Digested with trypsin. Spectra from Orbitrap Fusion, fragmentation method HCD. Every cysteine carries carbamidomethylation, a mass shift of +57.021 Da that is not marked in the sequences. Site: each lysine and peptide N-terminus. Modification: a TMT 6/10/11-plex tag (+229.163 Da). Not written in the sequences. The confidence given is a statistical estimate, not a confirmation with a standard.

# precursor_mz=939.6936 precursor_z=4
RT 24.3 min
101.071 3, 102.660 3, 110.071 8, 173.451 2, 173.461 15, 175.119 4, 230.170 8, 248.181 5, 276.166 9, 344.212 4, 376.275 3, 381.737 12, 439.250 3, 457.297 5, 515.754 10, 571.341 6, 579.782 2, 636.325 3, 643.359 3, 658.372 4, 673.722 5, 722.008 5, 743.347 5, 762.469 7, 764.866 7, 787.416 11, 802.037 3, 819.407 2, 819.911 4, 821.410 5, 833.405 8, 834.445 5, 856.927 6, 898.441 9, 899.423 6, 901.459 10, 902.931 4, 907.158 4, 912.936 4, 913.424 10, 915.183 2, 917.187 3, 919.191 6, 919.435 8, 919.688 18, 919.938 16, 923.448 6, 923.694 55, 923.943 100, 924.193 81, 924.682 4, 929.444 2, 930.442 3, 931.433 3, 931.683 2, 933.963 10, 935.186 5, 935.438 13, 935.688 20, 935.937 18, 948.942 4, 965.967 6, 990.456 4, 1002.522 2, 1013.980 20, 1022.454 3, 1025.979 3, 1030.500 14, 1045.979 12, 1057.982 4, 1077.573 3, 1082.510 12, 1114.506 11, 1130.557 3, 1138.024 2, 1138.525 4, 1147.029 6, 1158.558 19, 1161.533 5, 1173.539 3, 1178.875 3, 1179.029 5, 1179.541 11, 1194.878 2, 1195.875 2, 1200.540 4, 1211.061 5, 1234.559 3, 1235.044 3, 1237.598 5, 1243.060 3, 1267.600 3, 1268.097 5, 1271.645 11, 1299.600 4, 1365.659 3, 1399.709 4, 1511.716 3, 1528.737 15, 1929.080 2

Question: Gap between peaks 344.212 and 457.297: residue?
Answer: The step is 113.085; leucine or isoleucine (L/I) has residue mass 113.084 and matches it.

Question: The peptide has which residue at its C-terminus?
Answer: Arginine (R)

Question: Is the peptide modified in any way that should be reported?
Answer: Yes, as follows: oxidation on M15.

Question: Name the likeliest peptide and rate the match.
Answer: NLNSENEQLQEHCAM[Oxidation]AIYQCAEDKETR
Match confidence: confident, 99%

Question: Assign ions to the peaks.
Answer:
- y1, 175.119
- y2, 276.166
- y4, 762.469
- y4²⁺, 381.737
- y5²⁺, 439.250
- y7, 1077.573
- y8, 1237.598
- y9, 1365.659
- y10²⁺, 764.866
- y11²⁺, 821.410
- y12²⁺, 856.927
- y13²⁺, 930.442
- y14²⁺, 965.967
- y15²⁺, 1045.979
- y16³⁺, 743.347
- y17²⁺, 1179.029
- y18²⁺, 1243.060
- y19²⁺, 1299.600
- y22³⁺, 990.456
- b1, 344.212
- b2, 457.297
- b3, 571.341
- b4, 658.372
- b5, 787.416
- b6, 901.459
- b7, 1030.500
- b8, 1158.558
- b9, 1271.645
- b10, 1399.709
- b11, 1528.737
- b12²⁺, 833.405
- b13²⁺, 913.424
- b14²⁺, 948.942
- b15²⁺, 1022.454
- b16²⁺, 1057.982
- b17²⁺, 1114.506
- y13-CH4SO²⁺, 898.441
- y14-CH4SO²⁺, 933.963
- y15-CH4SO²⁺, 1013.980
- y17-CH4SO²⁺, 1147.029
- y18-CH4SO²⁺, 1211.061
- y19-CH4SO²⁺, 1267.600
- b11-NH3, 1511.716
- a8, 1130.557
- precursor-CH4SO⁴⁺, 923.694
- precursor-H2O⁴⁺, 935.186
- precursor-NH3⁴⁺, 935.438
- imm Q, 101.071
- imm H, 110.071
- intact tag, 230.170
- precursor-CH4SO⁴⁺ isotope, 923.943
- precursor-CH4SO⁴⁺ 2nd isotope, 924.193
- precursor-NH3⁴⁺ isotope, 935.688
- precursor-NH3⁴⁺ 2nd isotope, 935.937
- y17²⁺ isotope, 1179.541
- y19-CH4SO²⁺ isotope, 1268.097